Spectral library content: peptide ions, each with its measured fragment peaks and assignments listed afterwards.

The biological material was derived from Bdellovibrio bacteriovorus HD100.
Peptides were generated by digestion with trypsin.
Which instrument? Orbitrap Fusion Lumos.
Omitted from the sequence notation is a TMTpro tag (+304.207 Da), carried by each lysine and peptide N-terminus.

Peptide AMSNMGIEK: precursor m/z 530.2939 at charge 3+
- 226.812 17
- 226.828 47
- 230.170 16
- 233.181 4
- 259.160 4
- 270.108 11
- 272.692 9
- 281.680 9 (y2-H2O^2)
- 288.119 4
- 305.214 27 (cleaved tag)
- 321.201 17
- 323.225 7
- 337.213 6
- 348.256 9 (a1)
- 351.210 6
- 363.745 15
- 373.694 10
- 376.251 66 (b1)
- 388.287 14
- 425.806 5
- 433.274 27
- 450.319 4
- 451.319 96 (y1)
- 489.334 27
- 490.296 5
- 507.290 18 (b2)
- 534.322 42
- 558.357 14
- 562.350 21 (y2-H2O)
- 580.362 95 (y2)
- 594.324 20 (b3)
- 659.405 40
- 665.361 26
- 666.364 38
- 667.361 47
- 677.418 45
- 693.445 13 (y3)
- 694.408 16
- 695.409 18
- 708.366 100 (b4)
- 734.383 11
- 750.467 23 (y4)
- 751.460 6
- 752.452 7
- 778.447 13
- 779.447 16
- 780.446 28
- 808.493 6
- 811.420 4
- 839.410 10 (b5)
- 879.403 7 (b6-NH3)
- 896.429 43 (b6)
- 899.426 3
- 1393.798 4
- 1483.477 4
Match probability: 99%

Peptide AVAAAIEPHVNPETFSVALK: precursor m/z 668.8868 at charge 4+
- 120.080 25 (immonium F)
- 207.124 3 (internal PH-CO)
- 217.096 5
- 221.127 2
- 226.817 9
- 227.102 2 (internal EP)
- 230.169 4
- 233.179 2
- 235.118 4 (internal PH)
- 258.143 3 (internal SVA)
- 282.704 3 (y2^2)
- 305.213 4 (cleaved tag)
- 309.200 6
- 310.138 3
- 318.143 12
- 334.187 2 (internal PHV)
- 344.718 11
- 376.250 6 (b1)
- 388.286 3
- 401.260 7
- 424.181 2
- 448.228 8 (internal PHVN)
- 450.315 4
- 451.318 100 (y1)
- 465.780 4
- 475.318 9 (b2)
- 546.354 15 (b3)
- 564.402 70 (y2)
- 568.839 4
- 568.977 4
- 577.269 3
- 582.836 24 (b9^2)
- 617.390 18 (b4)
- 618.376 6
- 632.370 22 (b10^2)
- 635.439 59 (y3)
- 688.428 35 (b5)
- 689.388 66 (b11^2)
- 734.506 7 (y4)
- 737.918 3 (b12^2)
- 757.358 5
- 775.369 4
- 788.440 4
- 793.927 3 (b13-NH3^2)
- 801.512 10 (b6)
- 802.438 41 (b13^2)
- 821.540 5 (y5)
- 843.956 34 (b14-H2O^2)
- 852.962 19 (b14^2)
- 917.490 5 (b15-H2O^2)
- 917.992 6 (b15-H2O^2 13C)
- 930.554 35 (b7)
- 961.006 36 (b16-H2O^2)
- 961.508 50 (b16-NH3^2)
- 970.011 9 (b16^2)
- 970.514 11 (b16^2 13C)
- 991.460 5
- 1010.554 2
- 1055.566 2 (y17-NH3^2)
- 1120.503 1
- 1164.666 2 (b9)
- 1165.669 2 (b9 13C)
- 1263.732 4 (b10)
- 1377.776 2 (b11)
Match probability: 99%

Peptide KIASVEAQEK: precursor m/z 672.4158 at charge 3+
- 226.815 26
- 226.831 16
- 230.170 13
- 233.180 16
- 290.184 5
- 305.214 15 (cleaved tag)
- 336.203 9
- 337.205 12
- 369.262 17 (b1^2)
- 388.289 11
- 411.807 8
- 419.516 4
- 425.805 9 (b2^2)
- 444.772 4
- 447.326 5
- 450.320 4
- 451.320 33 (y1)
- 461.322 21 (b3^2)
- 504.338 4
- 504.838 40 (b4^2)
- 540.377 9
- 545.368 4 (b5-H2O^2)
- 554.371 20 (b5^2)
- 576.379 7
- 580.361 23 (y2)
- 618.893 47 (b6^2)
- 629.713 8
- 654.412 30 (b7^2)
- 666.743 10 (precursor-NH3^3)
- 691.400 9 (y3-NH3)
- 708.419 21 (y3)
- 718.438 16 (b8^2)
- 737.518 9 (b1)
- 745.310 5
- 760.503 7
- 779.458 26 (y4)
- 782.967 13 (b9^2)
- 847.535 5
- 856.023 9
- 867.010 4
- 892.037 10
- 898.503 8
- 908.498 17 (y5)
- 919.050 8
- 927.053 11
- 927.550 100
- 929.558 22
- 930.560 36
- 1075.654 11
- 1094.612 11 (y7)
- 1155.766 4
- 1165.645 11 (y8)
- 1188.700 4
- 1189.675 5
- 1236.787 8 (b6)
- 1278.726 8 (y9)
- 1307.827 5 (b7)
- 1406.790 4
- 1622.909 5
- 1675.948 8
- 1692.953 44
- 1694.942 18
- 1700.974 8
- 1704.998 10
Match probability: 99%

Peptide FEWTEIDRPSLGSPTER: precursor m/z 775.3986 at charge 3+
- 175.119 31 (y1)
- 226.818 24
- 230.170 5
- 231.096 2 (internal TE)
- 233.179 2
- 255.108 3
- 287.134 3 (y2-NH3)
- 305.213 4 (cleaved tag)
- 420.240 2
- 424.287 2 (a1)
- 452.281 7 (b1)
- 485.235 8 (y4-NH3)
- 502.261 7 (y4)
- 541.291 2 (y10-H2O^2)
- 541.785 6 (y10-NH3^2)
- 550.295 41 (y10^2)
- 581.324 13 (b2)
- 646.312 8 (y6)
- 661.423 2
- 664.350 14 (y12^2)
- 677.358 2
- 689.410 2
- 691.357 10 (b8^2)
- 760.724 7
- 761.057 10
- 767.404 7 (b3)
- 769.728 12 (precursor-NH3^3)
- 841.413 4
- 846.431 5 (y8)
- 850.433 3 (b4-H2O)
- 868.452 11 (b4)
- 872.434 14 (y15^2)
- 897.968 3
- 911.965 8 (b13^2)
- 912.467 12 (b13^2 13C)
- 925.472 7 (y9-H2O)
- 936.954 4 (y16^2)
- 937.459 8 (y16^2 13C)
- 943.482 46 (y9)
- 997.495 13 (b5)
- 1076.031 22
- 1082.025 43
- 1082.527 100
- 1084.532 77
- 1100.025 4
- 1100.589 6
- 1110.578 2 (b6)
- 1111.580 2 (b6 13C)
- 1124.600 4
- 1131.633 6
- 1197.581 7 (y11-NH3)
- 1225.595 9 (b7)
- 1271.674 2
- 1310.661 2 (y12-NH3)
- 1321.694 2
- 1364.665 2 (b8-NH3)
- 1389.723 4
- 1393.741 13
- 1395.753 17
- 1439.706 3 (y13-NH3)
- 1540.750 3 (y14-NH3)
- 1727.834 3
- 1856.884 2
- 1989.934 2
Match probability: 99%